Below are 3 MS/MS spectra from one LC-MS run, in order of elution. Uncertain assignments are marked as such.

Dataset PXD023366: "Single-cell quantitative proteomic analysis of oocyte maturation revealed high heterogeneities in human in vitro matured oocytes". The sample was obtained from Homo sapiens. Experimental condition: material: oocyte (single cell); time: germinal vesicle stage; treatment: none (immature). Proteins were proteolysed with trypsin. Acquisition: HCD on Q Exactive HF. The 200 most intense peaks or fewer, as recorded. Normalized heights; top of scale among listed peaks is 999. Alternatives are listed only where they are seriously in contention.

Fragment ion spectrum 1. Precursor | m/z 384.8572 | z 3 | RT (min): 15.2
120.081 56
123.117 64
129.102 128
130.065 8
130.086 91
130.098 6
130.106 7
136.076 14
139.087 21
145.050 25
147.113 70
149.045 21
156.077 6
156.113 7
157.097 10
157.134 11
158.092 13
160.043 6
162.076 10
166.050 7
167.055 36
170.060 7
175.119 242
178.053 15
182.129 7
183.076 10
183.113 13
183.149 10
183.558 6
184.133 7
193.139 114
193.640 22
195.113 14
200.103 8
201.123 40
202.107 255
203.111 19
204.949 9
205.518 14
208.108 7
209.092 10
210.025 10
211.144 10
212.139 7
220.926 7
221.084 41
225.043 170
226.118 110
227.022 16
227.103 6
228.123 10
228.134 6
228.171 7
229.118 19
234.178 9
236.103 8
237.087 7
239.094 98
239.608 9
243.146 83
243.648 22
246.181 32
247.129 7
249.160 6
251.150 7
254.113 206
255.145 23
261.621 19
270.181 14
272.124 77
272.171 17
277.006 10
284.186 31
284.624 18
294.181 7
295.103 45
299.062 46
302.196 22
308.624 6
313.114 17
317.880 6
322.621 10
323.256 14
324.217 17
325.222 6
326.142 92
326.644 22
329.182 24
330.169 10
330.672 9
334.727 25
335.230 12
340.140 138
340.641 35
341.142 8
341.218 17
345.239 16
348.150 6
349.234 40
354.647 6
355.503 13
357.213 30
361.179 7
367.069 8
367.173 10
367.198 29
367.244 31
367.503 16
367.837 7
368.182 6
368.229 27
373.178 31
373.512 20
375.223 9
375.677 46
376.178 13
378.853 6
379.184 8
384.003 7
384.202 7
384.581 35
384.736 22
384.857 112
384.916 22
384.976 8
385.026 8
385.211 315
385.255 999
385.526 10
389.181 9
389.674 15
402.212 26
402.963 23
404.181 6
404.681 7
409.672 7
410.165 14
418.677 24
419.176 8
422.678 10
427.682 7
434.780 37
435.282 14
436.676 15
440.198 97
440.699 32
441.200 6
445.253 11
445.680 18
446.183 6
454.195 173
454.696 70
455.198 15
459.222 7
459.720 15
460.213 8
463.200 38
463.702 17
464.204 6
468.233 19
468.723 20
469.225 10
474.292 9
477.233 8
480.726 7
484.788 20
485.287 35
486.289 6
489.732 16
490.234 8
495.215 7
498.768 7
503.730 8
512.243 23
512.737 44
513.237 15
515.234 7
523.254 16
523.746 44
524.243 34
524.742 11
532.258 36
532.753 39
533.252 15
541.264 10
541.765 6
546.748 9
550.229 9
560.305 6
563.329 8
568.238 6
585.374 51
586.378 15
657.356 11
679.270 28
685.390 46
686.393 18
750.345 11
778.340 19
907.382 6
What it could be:
- AQQLAEVEVK, carrying a calcium ion in place of two protons (+37.947 Da) at an undetermined site 0.40
- something unlisted 0.60
Identified fragments: y1-H2O (129.102) | y1-NH3 (130.086) | y1 (147.113) | b2-NH3 (183.076) | b2 (200.103) | y2-H2O (228.171) | y2 (246.181) | y6-NH3++ (348.150) | y3-H2O (357.213) | y9+++ (361.179) | y3 (375.223) | parent-H2O+++ (378.853) | parent-NH3+++ (379.184) | parent+++ (384.857) | y8-H2O++ (468.233) | y8-NH3++ (468.723) | y8-NH3++ isotope (469.225) | y4 (474.292) | y8++ (477.233) | y9-H2O++ (532.258) | y9-NH3++ (532.753) | y9-NH3++ isotope (533.252) | y9++ (541.264) | y9++ isotope (541.765) | b6 (679.270) | a7 (750.345) | b7 (778.340) | b8 (907.382)

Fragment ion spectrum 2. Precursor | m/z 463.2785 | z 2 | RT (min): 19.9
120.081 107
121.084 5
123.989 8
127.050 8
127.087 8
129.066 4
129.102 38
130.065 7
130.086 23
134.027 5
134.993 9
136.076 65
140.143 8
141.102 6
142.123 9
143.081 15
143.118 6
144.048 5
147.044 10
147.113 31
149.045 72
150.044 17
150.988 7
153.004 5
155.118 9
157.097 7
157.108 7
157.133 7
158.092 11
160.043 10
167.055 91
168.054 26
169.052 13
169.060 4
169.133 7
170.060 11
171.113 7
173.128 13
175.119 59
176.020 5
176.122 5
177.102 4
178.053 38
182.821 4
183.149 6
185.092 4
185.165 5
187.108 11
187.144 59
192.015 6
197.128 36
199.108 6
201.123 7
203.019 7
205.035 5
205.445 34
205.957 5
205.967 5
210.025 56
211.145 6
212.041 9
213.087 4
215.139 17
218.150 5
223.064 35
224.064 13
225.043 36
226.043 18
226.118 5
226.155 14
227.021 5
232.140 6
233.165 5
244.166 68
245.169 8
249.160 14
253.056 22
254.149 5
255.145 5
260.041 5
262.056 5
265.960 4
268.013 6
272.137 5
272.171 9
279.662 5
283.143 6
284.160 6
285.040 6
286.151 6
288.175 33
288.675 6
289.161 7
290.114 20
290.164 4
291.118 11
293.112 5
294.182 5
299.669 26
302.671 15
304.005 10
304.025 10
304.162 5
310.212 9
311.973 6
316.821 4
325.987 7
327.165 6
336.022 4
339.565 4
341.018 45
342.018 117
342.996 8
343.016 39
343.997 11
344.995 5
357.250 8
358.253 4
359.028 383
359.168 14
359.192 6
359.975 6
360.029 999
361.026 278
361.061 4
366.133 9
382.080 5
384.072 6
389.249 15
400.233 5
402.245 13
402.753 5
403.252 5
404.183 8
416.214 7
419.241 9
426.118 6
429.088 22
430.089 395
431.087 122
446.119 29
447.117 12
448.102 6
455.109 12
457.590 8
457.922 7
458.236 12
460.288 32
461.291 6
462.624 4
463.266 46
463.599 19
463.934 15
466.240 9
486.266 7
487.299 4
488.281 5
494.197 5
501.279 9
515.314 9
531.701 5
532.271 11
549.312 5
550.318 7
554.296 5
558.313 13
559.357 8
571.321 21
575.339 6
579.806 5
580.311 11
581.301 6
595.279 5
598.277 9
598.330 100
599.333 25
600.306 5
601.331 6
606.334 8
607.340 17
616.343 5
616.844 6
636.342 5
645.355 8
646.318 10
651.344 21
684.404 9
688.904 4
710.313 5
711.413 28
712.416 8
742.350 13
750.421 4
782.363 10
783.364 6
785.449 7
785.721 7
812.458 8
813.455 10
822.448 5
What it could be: unknown

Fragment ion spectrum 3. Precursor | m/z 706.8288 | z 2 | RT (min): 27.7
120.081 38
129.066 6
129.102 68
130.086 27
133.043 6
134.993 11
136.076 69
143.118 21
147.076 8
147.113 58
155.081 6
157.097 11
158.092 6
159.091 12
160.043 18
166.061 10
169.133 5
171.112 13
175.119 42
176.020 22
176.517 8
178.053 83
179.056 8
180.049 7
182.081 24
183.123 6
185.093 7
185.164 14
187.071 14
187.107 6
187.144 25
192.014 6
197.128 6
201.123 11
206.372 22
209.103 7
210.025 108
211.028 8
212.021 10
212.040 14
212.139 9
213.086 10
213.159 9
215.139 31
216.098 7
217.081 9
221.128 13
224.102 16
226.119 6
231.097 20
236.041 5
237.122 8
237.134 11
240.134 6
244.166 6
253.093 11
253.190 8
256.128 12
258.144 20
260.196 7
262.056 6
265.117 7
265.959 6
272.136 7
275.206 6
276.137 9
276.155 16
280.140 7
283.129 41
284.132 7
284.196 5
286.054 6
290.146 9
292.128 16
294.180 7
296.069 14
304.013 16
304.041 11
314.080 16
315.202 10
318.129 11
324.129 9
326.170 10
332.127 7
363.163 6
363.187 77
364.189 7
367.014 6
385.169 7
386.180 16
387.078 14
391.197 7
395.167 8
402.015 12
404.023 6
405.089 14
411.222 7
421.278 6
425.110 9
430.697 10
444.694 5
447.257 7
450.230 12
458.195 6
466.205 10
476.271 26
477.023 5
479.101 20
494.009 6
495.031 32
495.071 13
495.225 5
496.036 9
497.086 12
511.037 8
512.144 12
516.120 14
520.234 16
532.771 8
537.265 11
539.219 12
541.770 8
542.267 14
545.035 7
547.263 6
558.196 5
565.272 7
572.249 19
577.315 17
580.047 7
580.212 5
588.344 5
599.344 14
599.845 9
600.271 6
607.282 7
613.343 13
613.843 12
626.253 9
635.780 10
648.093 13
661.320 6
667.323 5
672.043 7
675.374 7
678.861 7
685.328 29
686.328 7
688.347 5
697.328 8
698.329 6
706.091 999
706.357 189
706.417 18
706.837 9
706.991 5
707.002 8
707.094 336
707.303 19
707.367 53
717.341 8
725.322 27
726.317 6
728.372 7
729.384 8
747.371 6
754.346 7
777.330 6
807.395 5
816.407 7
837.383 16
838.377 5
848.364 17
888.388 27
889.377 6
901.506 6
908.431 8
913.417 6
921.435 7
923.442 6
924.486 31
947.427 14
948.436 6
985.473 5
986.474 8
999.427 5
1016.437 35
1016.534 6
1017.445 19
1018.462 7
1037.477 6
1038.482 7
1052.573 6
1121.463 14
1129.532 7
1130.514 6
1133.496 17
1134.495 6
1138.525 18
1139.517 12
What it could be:
- AAHDAVAQEGQC(cam)R 0.70
- something unlisted 0.30
Identified fragments: immonium C(cam) (133.043) | y1-NH3 (158.092) | y1 (175.119) | b3 (280.140) | y2-NH3 (318.129) | b4 (395.167) | b5 (466.205) | y4 (520.234) | b6-H2O (547.263) | b6 (565.272) | y11++ (635.780) | y6 (777.330) | y7 (848.364) | y8 (947.427) | y8 isotope (948.436) | y9 (1018.462) | y10 (1133.496) | y10 isotope (1134.495)